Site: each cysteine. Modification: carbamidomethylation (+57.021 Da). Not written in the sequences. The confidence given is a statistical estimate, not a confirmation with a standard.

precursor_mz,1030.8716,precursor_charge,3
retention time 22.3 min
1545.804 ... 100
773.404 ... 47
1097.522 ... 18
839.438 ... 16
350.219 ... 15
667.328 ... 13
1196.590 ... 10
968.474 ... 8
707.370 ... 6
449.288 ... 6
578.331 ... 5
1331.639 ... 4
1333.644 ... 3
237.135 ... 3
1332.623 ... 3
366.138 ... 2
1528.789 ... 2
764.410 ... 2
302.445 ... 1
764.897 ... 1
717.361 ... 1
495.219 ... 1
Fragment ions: no ion series assigned
Assignment: no reliable match
Neutral mass: 3089.593 Da

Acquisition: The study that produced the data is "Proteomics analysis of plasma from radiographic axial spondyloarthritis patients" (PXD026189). Material from Homo sapiens was analysed. Recorded for this sample: material: depleted plasma; time: baseline; treatment: none (pre-treatment); clinical group: axial spondyloarthritis, responder. Protein digestion was performed with trypsin. Spectra from Q Exactive HF.